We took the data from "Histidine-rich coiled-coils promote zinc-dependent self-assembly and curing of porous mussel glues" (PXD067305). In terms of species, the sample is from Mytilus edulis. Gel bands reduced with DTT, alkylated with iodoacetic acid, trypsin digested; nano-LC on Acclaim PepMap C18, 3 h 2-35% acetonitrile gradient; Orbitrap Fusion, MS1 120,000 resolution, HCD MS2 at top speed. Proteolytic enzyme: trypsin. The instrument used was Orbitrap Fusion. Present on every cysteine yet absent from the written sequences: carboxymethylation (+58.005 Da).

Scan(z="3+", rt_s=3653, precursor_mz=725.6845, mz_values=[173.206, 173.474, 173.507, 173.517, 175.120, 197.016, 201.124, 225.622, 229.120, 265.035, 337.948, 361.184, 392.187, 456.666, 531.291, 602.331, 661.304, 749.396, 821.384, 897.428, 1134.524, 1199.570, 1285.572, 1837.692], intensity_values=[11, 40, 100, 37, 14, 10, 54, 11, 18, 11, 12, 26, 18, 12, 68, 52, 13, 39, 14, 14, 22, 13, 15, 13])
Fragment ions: 175.120 [y1], 361.184 [y3], 531.291 [y5], 602.331 [y6], 749.396 [y7], 1285.572 [y13], 229.120 [b2], 392.187 [b3], 201.124 [a2]
Likeliest peptide: DLYANTVLSGGSTM[Oxidation]FAGIADR
Certainty: 90%
Next best: nothing close
Molecular formula: C93H147N25O33S | Monoisotopic mass: 2174.0314 Da | Mass error: +0.1 ppm | Intensity explained: 48% | Cleavages seen: 8 of 20 | Protein match: Actin (MEDL_48047, A0A8S3TVQ9)